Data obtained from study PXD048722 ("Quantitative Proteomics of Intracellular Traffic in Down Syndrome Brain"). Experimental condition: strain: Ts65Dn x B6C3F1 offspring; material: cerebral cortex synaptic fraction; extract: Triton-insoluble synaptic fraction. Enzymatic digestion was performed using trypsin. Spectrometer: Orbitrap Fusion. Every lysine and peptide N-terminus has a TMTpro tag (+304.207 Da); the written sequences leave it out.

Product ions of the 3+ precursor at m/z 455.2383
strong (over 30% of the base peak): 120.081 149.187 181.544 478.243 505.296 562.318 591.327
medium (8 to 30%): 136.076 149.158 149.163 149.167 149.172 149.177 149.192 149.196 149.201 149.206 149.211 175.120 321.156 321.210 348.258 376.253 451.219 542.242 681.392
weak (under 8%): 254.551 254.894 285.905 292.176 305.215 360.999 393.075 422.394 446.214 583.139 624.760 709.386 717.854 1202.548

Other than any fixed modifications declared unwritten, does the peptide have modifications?
Yes. Present: oxidation on M7.

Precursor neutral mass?
The m/z less the proton mass (1.00728), all multiplied by 3, is 1362.693 Da.

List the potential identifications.
1) AEGFLGM(ox)YR	firm, 99%

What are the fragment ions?
120.081 immonium F, 136.076 immonium Y, 175.120 y1, 305.215 cleaved tag, 321.156 y2-17, 348.258 a1, 376.253 b1, 478.243 y4-64, 505.296 b2, 542.242 y4, 562.318 b3, 591.327 y5-64, 681.392 a4, 709.386 b4

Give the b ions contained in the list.
b1, b2, b3 and b4.

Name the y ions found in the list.
y1 and y4.

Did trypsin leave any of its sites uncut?
The peptide contains none.